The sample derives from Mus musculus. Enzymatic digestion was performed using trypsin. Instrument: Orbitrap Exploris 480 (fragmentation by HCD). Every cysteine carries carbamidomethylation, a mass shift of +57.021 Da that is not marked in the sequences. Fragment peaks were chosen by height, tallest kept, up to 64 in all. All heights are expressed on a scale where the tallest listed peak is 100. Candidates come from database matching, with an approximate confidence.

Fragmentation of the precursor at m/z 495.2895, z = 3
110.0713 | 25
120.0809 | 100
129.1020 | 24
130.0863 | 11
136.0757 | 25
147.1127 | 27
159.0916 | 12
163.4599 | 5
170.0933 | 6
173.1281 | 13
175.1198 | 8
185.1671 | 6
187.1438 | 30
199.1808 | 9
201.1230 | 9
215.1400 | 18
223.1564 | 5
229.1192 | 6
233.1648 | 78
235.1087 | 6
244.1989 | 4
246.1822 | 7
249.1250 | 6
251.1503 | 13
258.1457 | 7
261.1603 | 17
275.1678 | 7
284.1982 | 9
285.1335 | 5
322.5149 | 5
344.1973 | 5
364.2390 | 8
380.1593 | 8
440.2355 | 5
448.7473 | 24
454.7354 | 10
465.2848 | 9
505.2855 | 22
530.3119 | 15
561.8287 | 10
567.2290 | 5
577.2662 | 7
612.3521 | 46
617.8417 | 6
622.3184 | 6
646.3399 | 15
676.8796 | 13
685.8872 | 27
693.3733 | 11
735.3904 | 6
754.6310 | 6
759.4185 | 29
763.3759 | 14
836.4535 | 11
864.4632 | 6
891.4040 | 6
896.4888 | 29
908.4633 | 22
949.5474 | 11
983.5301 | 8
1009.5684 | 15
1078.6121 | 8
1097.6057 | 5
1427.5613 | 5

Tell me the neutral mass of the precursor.
1482.847 Da, i.e. (m/z − 1.00728) × 3.

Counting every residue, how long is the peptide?
12 residues long.

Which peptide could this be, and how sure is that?
LFTILHLEEIQK
Estimated probability: 99%

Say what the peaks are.
mz,ion
110.0713,immonium H
120.0809,immonium F
129.1020,y1-H2O
130.0863,y1-NH3
147.1127,y1
187.1438,int TI-CO
215.1400,int TI
223.1564,int LH-CO
233.1648,a2
249.1250,int FT
251.1503,int LH
258.1457,y2-NH3
261.1603,b2
275.1678,y2
344.1973,b3-H2O
440.2355,y7-NH3++
448.7473,y7++
465.2848,int TILH
505.2855,y8++
561.8287,y9++
612.3521,y10++
646.3399,y5
676.8796,y11-H2O++
685.8872,y11++
759.4185,y6
896.4888,y7
949.5474,b8-H2O
1009.5684,y8

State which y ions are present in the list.
y1, y2, y5, y6, y7, y8, y9, y10 and y11.

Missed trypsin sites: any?
No missed sites.

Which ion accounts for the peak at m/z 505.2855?
m/z 505.2855 is y8++: the last 8 residues (LHLEEIQK), charge 2+.